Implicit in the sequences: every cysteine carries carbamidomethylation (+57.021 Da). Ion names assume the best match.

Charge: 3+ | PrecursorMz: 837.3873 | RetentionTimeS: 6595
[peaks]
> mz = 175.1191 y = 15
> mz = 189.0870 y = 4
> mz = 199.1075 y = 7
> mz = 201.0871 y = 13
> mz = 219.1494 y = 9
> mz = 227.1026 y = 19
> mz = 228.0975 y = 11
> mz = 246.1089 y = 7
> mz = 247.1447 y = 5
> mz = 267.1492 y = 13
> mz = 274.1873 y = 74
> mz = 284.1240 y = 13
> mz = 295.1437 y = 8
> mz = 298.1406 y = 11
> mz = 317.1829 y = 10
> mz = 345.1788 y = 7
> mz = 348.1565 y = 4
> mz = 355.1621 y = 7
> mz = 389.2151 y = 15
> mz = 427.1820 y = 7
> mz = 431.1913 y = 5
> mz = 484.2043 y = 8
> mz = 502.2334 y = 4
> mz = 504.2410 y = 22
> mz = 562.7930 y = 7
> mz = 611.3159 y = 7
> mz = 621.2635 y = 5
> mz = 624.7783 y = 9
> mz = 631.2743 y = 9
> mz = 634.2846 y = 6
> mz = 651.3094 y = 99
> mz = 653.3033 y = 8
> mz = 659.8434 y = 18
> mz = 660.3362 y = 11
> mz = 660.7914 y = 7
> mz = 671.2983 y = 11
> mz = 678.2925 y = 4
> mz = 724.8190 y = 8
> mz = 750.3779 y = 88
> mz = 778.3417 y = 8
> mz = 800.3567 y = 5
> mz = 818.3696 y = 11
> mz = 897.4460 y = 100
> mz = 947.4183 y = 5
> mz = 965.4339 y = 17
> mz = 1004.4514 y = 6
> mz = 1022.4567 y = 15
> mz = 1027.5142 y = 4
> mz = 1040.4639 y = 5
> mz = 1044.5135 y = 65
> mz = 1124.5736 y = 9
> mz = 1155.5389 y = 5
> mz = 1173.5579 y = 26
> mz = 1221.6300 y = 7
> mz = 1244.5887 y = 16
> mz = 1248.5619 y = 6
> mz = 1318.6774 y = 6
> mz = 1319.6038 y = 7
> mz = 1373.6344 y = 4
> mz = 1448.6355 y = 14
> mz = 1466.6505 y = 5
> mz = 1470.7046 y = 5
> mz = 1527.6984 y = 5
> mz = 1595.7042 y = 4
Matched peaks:
- 175.1191: y1
- 189.0870: b2
- 199.1075: int. PE-CO
- 201.0871: int. EA
- 219.1494: int. FV-CO
- 227.1026: int. PE
- 228.0975: b3-H2O
- 246.1089: b3
- 247.1447: int. FV
- 267.1492: int. FF-CO
- 274.1873: y2
- 284.1240: int. GPE
- 295.1437: int. FF
- 298.1406: int. PEA
- 317.1829: a4
- 345.1788: b4
- 348.1565: int. AEF
- 355.1621: int. GPEA
- 389.2151: y3
- 427.1820: int. PEAE
- 431.1913: int. FGPE
- 504.2410: y4
- 634.2846: y5-NH3
- 651.3094: y5
- 671.2983: b8-H2O
- 750.3779: y6
- 818.3696: b9-H2O
- 897.4460: y7
- 965.4339: b10-H2O
- 1022.4567: b11-H2O
- 1040.4639: b11
- 1044.5135: y8
- 1155.5389: y9-H2O
- 1173.5579: y9
- 1244.5887: y10
- 1248.5619: b13-H2O
- 1373.6344: y11
- 1448.6355: b15-H2O
- 1466.6505: b15
- 1470.7046: y12
- 1527.6984: y13
- 1595.7042: b16-H2O
Peptide call: STGVGDTAFFGPEAEFFVFDDVR
Est. probability: 99%
Other contenders: none
Calculated mass: 2509.1438 Da | Share of listed intensity explained: 83% | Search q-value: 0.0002 | From protein: Glutamine synthetase (glnA, A0A3G8M7X7) | Protein positions: 119-141 | Residues whose order the peaks leave open: S1-T2, G5-F10

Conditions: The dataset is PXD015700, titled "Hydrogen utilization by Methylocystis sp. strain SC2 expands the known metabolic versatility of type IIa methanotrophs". The sample analysed here came from Methylocystis hydrogenophila. Sample details: strain: SC2; material: cells. Digestion protease: trypsin. Mass spectrometer used: Q Exactive.